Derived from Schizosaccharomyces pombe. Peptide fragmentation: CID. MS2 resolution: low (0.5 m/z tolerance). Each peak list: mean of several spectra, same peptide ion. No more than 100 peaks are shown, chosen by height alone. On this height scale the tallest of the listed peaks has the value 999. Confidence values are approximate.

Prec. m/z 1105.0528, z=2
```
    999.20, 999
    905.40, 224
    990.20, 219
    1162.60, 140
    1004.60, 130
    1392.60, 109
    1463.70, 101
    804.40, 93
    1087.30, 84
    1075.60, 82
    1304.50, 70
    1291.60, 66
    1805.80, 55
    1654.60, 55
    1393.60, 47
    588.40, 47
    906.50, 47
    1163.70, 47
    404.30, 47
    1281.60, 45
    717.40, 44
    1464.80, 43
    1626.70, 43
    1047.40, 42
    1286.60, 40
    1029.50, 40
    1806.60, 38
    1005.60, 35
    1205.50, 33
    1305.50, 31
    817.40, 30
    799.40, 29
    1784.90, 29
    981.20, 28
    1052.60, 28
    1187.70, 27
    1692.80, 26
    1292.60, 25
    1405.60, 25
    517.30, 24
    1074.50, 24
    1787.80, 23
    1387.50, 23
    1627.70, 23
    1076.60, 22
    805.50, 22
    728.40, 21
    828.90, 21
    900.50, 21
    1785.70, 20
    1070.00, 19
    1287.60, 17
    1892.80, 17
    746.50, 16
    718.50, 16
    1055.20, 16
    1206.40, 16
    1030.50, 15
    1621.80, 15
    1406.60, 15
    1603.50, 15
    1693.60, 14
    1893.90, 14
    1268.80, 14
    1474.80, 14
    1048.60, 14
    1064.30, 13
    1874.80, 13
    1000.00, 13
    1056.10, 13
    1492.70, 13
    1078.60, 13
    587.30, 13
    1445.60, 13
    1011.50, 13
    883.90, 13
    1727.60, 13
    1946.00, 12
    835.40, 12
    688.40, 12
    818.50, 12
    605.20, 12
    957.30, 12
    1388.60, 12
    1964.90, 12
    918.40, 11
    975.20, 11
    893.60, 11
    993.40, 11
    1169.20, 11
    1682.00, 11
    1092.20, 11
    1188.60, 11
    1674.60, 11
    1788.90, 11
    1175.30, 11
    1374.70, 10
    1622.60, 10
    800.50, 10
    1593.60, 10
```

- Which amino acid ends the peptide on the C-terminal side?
  R = arginine.

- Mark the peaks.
  y4 404.30, y5 +L 517.30, y6 +A 588.40, y7 +E 717.40, y8 +S 804.40, y9 +T 905.40, y10 +V 1004.60, y11 +A 1075.60, y12 +S 1162.60, y13 +E 1291.60, y14 +T 1392.60, y15 +A 1463.70, y16 +Y 1626.70, y18 +GT 1784.90, y20 2+ +PD 999.20, b8 817.40, b10 +TE 1047.40, b12 +SA 1205.50, b13 +V 1304.50, b14 +T 1405.60, b17 +SEA 1692.80, b18 +L 1805.80, y20-H2O 2+ 990.20, b7-H2O 728.40, b8-H2O 799.40, b9-H2O 900.50, b10-H2O 1029.50, b12-H2O 1187.70, b13-H2O 1286.60, b14-H2O 1387.50, b18-H2O 1787.80, y7 isotope 718.50, b8-H2O isotope 800.50, y8 isotope 805.50, b8 isotope 818.50, y9 isotope 906.50, y10 isotope 1005.60, b10-H2O isotope 1030.50, b10 isotope 1048.60, y11 isotope 1076.60, y12 isotope 1163.70, b12-H2O isotope 1188.60, b12 isotope 1206.40, b13-H2O isotope 1287.60, y13 isotope 1292.60, b13 isotope 1305.50, b14-H2O isotope 1388.60, y14 isotope 1393.60, b14 isotope 1406.60, y15 isotope 1464.80, y16 isotope 1627.70, b18-H2O isotope 1788.90

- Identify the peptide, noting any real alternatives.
  VLPDGTYATESAVTSEALSAAR
Reliability: 0.99

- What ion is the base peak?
  It is y20 2+ at m/z 999.20: the last 20 residues (PDGTYATESAVTSEALSAAR), charge 2+.

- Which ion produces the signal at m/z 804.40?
  The ion y8 gives the peak at m/z 804.40; it corresponds to the last 8 residues (SEALSAAR), charge 1+.

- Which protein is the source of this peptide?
  Coatomer subunit beta (sec26, Q9UUF7), residues 513 to 534.

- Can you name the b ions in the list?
  b8, b10, b12, b13, b14, b17 and b18.